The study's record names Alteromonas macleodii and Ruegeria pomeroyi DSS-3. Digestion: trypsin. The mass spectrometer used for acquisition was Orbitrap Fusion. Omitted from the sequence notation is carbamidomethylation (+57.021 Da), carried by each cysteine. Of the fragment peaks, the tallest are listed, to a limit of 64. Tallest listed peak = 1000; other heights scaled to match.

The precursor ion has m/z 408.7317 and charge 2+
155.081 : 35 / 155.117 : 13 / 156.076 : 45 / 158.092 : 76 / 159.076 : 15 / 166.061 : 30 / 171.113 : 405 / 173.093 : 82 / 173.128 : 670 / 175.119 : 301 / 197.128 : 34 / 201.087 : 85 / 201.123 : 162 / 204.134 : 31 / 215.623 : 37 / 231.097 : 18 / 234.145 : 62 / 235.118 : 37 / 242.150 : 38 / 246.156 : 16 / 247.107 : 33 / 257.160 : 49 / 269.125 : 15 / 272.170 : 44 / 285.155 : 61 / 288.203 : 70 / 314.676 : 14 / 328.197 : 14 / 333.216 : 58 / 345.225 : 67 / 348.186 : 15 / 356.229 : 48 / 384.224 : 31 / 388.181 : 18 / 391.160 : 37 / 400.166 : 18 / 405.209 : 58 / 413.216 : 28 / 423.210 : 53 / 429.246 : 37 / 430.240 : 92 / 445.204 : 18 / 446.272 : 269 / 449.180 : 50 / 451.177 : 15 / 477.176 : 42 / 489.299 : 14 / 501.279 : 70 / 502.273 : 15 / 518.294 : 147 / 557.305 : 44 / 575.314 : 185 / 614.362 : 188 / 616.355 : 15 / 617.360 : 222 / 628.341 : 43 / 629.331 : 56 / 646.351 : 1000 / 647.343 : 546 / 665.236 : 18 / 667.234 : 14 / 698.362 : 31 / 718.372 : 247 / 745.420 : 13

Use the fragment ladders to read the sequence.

The precursor is at m/z 408.7317, its charge is 2+, and its neutral mass is 815.449 Da.

Here is the y series, read from the C-terminus and starting from water plus a proton (19.018):
y1 175.119: +156.101 = R
y2 288.203: +113.084 = L/I
y3 345.225: +57.022 = G
y4 446.272: +101.047 = T
y5 575.314: +129.042 = E
y6 646.351: +71.037 = A
y7 745.420: +99.069 = V
From the end of the y ladder to the whole peptide (MH+): 71.04 = A

b ions: N-terminus first, starting mass one proton (1.007):
b2 171.113: +170.106 = possibly A + V, or G + L/I
b3 242.150: +71.037 = A

Match = AVAETGLR, mass (calc.) = 815.450 Da. The ladders do not distinguish L from I.

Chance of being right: 99%
Assignments: y(6) at 646.351 | b(2) at 171.113 | y(1) at 175.119 | y(4) at 446.272 | y(5) at 575.314 | internal AE at 201.087 | internal AE-CO at 173.093 | y(1)-NH3 at 158.092 | y(2) at 288.203 | y(3) at 345.225 | y(6)-NH3 at 629.331 | y(5)-H2O at 557.305 | y(6)-H2O at 628.341 | b(3) at 242.150 | y(4)-NH3 at 429.246 | internal ET at 231.097 | internal TG at 159.076 | y(6)-H2O++ at 314.676 | y(3)-NH3 at 328.197 | y(7) at 745.420